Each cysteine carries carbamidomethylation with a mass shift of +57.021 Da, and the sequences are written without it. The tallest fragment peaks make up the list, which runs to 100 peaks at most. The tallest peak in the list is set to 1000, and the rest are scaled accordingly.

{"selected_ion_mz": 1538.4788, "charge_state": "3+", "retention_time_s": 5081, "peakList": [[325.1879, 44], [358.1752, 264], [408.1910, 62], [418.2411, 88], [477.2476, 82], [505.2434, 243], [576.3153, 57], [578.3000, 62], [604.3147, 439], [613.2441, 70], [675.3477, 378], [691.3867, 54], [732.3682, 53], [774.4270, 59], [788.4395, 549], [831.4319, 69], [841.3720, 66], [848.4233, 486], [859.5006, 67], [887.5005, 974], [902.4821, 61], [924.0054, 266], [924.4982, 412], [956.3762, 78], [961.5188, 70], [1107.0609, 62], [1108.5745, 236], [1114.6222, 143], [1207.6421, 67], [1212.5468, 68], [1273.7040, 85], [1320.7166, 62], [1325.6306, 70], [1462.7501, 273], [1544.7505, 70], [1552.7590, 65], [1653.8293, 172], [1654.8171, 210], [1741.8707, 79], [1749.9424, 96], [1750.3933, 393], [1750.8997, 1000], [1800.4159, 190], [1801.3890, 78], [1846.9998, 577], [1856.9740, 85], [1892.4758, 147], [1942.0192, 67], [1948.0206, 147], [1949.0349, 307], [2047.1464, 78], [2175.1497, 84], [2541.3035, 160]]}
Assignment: NIPPYFVALVPQEEELDDQKIQVTPPGFQLVFLPFADDKR
Certainty: 0.90
Formula: C216H326N50O62
Calculated mass: 4612.3894 Da
Explained intensity: 60%
Bond coverage: 17 of 39
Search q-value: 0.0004
Protein's organism: Homo sapiens
Measured neutral mass: 4612.415 Da
Residues the ladder does not order: N1-I2, P4-F6, L9-V10, P11-I21, Q22-V23, P26-Q29, P34-F35, A36-D37, D38-R40
Ion assignments: y30²⁺ M+1 1750.8997; y16 1846.9998; y7 848.4233; y5 604.3147; y30²⁺ 1750.3933; int PPYFVA 675.3477; y17 M+1 1949.0349; y38³⁺ 1462.7501; y16²⁺ 924.0054; int PPY 358.1752; int PPYF 505.2434; y9 1108.5745; y17 1948.0206; b10 1114.6222; y15 1749.9424; y3 418.2411; y19 2175.1497; y30-NH3²⁺ 1741.8707; int PQEEE 613.2441; y8 961.5188; b7 831.4319; y10 1207.6421; int PYFVA 578.3000; y11 1320.7166; int PYF 408.1910; b8 902.4821; b6 732.3682; b3 325.1879

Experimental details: The sample was obtained from Homo sapiens. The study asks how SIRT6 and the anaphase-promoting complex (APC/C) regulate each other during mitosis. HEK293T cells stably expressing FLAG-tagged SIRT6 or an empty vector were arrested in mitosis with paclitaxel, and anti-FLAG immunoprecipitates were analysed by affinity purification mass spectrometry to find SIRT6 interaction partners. Sample details: strain: HEK293T; material: cells; treatment: paclitaxel (mitotic arrest); time: mitosis; medium: DMEM with 10% fetal bovine serum; extract: anti-FLAG immunoprecipitation, in-gel digest. The peptides come from proteins digested with trypsin. The peptide ions were fragmented by HCD; the mass spectrometer was Q Exactive HF.